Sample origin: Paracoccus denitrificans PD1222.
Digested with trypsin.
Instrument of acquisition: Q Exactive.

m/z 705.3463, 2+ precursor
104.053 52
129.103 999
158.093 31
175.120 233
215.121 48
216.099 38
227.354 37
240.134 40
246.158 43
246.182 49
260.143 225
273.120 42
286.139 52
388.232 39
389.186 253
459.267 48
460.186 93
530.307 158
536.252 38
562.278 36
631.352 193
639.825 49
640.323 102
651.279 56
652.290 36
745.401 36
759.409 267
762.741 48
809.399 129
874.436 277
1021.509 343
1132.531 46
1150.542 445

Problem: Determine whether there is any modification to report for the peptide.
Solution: No, none.

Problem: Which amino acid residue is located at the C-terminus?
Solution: Arginine, R.

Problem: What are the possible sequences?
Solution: MKEFDQTAAAAAR [99%]

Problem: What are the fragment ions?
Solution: y_1 at 175.120 | y_2 at 246.158 | y_4 at 388.232 | y_5 at 459.267 | y_6 at 530.307 | y_7 at 631.352 | y_8 at 759.409 | y_9 at 874.436 | y_10 at 1021.509 | y_11 at 1150.542 | y_12(2+) at 639.825 | b_2 at 260.143 | b_3 at 389.186 | b_4 at 536.252 | b_5 at 651.279 | y_1-NH3 at 158.093 | y_11-H2O at 1132.531 | imm M at 104.053

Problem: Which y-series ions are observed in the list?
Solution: y1, y2, y4, y5, y6, y7, y8, y9, y10, y11 and y12.

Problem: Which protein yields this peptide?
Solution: Nicotinate-nucleotide--dimethylbenzimidazole phosphoribosyltransferase (cobT, A1B2C3), residues 1 to 13.

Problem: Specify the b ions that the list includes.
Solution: b2, b3, b4 and b5.

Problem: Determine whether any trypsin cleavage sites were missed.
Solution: Count: 1. Location: after K2.